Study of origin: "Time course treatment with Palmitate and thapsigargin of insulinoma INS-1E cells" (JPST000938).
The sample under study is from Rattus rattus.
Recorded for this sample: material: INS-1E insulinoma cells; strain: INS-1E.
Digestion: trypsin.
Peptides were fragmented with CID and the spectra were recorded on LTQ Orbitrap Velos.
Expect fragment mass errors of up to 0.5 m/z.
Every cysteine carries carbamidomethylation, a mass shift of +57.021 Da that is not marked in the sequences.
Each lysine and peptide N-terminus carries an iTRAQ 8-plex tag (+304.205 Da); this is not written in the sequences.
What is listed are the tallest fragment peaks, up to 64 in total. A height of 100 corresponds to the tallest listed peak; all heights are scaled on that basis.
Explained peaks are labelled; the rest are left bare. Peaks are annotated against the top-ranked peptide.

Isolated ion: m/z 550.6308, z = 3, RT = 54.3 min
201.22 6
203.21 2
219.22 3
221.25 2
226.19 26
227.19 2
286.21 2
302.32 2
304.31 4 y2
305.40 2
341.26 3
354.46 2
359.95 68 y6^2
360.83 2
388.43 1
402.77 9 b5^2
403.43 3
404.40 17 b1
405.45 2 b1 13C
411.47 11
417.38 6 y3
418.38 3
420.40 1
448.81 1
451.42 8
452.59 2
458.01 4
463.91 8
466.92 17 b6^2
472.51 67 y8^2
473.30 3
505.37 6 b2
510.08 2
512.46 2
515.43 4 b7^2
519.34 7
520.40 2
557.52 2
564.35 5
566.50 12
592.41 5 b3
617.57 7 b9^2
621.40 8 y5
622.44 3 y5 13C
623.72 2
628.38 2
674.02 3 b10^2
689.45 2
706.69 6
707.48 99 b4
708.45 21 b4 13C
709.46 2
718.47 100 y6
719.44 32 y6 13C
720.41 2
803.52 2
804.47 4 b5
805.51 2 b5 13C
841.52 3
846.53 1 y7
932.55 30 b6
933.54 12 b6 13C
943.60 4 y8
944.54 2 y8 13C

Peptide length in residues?
Length: 12 residues.

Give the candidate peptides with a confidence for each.
1. VTSDPQPGFLER: 0.99

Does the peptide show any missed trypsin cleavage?
None present.

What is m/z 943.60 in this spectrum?
The signal at m/z 943.60 is annotated y8: the last 8 residues (PQPGFLER), charge 1+.

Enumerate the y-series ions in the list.
y2, y3, y5, y6, y7 and y8.